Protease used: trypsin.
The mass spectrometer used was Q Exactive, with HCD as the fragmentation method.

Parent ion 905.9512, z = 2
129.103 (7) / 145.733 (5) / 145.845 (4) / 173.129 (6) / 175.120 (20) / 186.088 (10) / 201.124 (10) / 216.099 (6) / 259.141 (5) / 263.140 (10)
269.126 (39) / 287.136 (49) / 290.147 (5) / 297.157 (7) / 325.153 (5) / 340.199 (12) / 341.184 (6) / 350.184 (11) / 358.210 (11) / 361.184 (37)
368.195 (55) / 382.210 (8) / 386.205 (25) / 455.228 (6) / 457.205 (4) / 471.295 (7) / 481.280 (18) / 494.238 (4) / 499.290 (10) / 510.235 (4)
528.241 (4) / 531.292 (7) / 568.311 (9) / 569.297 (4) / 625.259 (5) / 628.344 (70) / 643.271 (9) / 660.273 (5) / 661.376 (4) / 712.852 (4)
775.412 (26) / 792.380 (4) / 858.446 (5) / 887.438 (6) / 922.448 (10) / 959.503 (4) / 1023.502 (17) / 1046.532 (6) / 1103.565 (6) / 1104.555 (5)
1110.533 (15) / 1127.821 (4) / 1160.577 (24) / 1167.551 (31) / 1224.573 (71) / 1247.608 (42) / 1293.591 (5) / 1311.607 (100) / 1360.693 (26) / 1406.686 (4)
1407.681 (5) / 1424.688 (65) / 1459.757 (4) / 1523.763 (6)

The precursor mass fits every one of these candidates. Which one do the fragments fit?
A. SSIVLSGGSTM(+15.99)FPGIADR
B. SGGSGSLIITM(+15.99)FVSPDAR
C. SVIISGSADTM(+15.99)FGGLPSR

A, i.e. SSIVLSGGSTM(+15.99)FPGIADR.

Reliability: very likely
Matched peaks:
173.129: int. SI-CO
175.120: y1
201.124: int. SI
290.147: y2
361.184: y3
531.292: y5
628.344: y6
712.852: y14++
775.412: y7
858.446: y8-CH4SO
922.448: y8
959.503: y9-CH4SO
1023.502: y9
1046.532: y10-CH4SO
1110.533: y10
1160.577: y12-CH4SO
1167.551: y11
1224.573: y12
1247.608: y13-CH4SO
1293.591: y13-H2O
1311.607: y13
1360.693: y14-CH4SO
1406.686: y14-H2O
1407.681: y14-H2O 13C
1424.688: y14
1459.757: y15-CH4SO
1523.763: y15